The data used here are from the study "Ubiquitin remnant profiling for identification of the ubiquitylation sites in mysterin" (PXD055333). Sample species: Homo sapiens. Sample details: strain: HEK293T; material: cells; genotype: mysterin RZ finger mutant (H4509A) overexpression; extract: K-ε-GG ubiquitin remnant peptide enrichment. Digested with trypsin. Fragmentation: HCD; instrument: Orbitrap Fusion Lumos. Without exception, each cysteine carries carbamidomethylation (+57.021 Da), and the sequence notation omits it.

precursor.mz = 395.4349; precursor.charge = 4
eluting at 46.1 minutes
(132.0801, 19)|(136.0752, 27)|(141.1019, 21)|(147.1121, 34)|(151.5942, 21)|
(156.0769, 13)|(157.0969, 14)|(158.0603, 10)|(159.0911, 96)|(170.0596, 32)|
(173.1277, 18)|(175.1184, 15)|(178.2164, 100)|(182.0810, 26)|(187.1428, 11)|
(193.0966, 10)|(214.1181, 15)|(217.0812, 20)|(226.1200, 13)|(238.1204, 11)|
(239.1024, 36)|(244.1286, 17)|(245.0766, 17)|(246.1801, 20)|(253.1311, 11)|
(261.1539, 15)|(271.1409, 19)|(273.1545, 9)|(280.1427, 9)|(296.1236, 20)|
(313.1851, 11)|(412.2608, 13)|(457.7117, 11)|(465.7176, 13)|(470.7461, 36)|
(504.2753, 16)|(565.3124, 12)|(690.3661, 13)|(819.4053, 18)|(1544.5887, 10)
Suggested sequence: SK(gg)WDEEWDKNK, 99%
Modifications: a diglycine remnant of ubiquitin on K2
Monoisotopic mass: 1577.7110 Da
Cleavages seen: 4 of 10
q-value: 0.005
Precursor neutral mass: 1577.710 Da
Order taken from the database: S1-E5, E6-W7, D8-K9
Fragment matches: 159.0911 [W immonium], 147.1121 [y1], 819.4053 [y6], 244.1286 [y2-NH3], 504.2753 [y4], 261.1539 [y2], 465.7176 [y7-H2O++]